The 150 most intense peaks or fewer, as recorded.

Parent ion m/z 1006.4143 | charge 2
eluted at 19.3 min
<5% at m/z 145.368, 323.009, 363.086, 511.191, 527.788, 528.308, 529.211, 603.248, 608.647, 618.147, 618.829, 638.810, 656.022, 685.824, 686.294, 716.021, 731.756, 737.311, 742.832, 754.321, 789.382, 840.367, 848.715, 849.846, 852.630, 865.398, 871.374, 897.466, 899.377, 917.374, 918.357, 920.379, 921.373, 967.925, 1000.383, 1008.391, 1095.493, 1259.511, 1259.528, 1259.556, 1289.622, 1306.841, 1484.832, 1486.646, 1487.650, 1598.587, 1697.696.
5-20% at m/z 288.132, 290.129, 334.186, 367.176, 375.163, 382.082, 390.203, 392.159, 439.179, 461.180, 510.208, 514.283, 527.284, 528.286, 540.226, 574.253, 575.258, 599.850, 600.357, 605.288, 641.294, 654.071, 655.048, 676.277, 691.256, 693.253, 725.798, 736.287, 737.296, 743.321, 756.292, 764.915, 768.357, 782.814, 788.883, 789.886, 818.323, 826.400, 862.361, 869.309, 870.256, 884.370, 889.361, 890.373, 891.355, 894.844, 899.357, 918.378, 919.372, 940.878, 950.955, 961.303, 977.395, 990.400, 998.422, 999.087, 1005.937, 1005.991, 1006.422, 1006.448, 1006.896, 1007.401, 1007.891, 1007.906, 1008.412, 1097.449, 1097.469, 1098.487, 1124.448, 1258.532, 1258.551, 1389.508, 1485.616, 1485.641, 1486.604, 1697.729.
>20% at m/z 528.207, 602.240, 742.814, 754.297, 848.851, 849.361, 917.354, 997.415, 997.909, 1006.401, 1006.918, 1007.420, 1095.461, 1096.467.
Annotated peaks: 288.13: a3; 390.20: y4; 439.18: internal PDPE; 528.21: b5; 529.21: b5+i; 602.24: internal PDPEY; 603.25: internal PDPEY+i; 605.29: y6; 736.29: b7-H2O; 737.30: b7-H2O+i; 742.81: y13^2; 743.32: y13^2+i; 754.30: b7; 768.36: y7; 848.85: y15^2; 899.36: b8-H2O; 899.38: y16^2; 917.37: b8; 997.42: parent-H2O^2; 997.91: parent-H2O^2+i; 1095.46: y10; 1096.47: y10+i; 1097.47: y10+2i; 1258.53: y11; 1259.53: y11+i; 1389.51: b12-H2O
ID: (+26.02)-MGTPDPEYPDDYSQGGTR
Confidence: long shot, 35%
Other possibilities: something else (likely, 65%)

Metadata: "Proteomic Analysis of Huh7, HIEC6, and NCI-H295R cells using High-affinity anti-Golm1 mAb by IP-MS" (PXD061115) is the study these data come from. In terms of species, the sample is from Homo sapiens. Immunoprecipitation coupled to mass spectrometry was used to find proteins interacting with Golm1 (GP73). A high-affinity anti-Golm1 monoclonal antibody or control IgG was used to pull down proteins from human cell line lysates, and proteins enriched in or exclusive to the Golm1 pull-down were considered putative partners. The digest was prepared with trypsin. The instrument was Bruker Daltonics timsTOF series.